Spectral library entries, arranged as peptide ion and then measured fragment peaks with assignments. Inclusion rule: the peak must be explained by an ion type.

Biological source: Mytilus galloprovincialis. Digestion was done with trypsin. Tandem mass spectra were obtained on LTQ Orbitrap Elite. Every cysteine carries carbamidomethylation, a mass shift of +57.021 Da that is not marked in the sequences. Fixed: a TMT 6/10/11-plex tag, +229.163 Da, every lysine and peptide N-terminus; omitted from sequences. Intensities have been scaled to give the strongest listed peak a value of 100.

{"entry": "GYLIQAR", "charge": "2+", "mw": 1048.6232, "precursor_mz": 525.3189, "peaks": [[101.07, 12, "Q immonium"], [112.09, 6, "R-17 immonium"], [136.08, 14, "Y immonium"], [158.09, 16, "y1-17"], [175.12, 43, "y1"], [229.13, 8, "y2-17"], [230.17, 38, "tag ion"], [246.16, 9, "y2"], [287.19, 6, "b1"], [357.19, 7, "y3-17"], [374.21, 5, "y3"], [422.26, 12, "a2"], [450.25, 56, "b2"], [470.27, 4, "y4-17"], [487.30, 7, "y4"], [535.34, 26, "a3"], [563.34, 100, "b3"], [600.38, 14, "y5"], [648.43, 11, "a4"], [676.42, 50, "b4"], [763.44, 11, "y6"], [776.49, 5, "a5"], [804.48, 14, "b5"]]}
Estimated confidence: firm

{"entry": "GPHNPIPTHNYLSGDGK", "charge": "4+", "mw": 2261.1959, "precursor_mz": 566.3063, "peaks": [[110.07, 100, "H immonium"], [136.08, 14, "Y immonium"], [183.15, 20, "internal PI-28"], [211.14, 9, "internal PI"], [230.17, 28, "tag ion"], [252.11, 11, "internal HN"], [287.19, 34, "b1"], [318.16, 5, "internal PTH-18"], [318.18, 8, "b4(2+)"], [325.19, 6, "internal NPI"], [336.17, 6, "internal PTH"], [376.28, 10, "y1"], [384.24, 39, "b2"], [423.24, 4, "b6(2+)"], [433.30, 54, "y2"], [450.21, 24, "internal PTHN"], [493.31, 17, "a3"], [521.30, 39, "b3"], [548.32, 8, "y3"], [605.34, 39, "y4"], [607.35, 13, "a4"], [613.27, 7, "internal PTHNY"], [635.35, 45, "b4"], [674.37, 6, "y5-18"], [692.38, 95, "y5"], [732.39, 8, "b5"], [805.46, 44, "y6"], [845.48, 19, "b6"], [968.52, 13, "y7"], [1043.57, 6, "b8"], [1082.57, 18, "y8"]]}
Estimated confidence: firm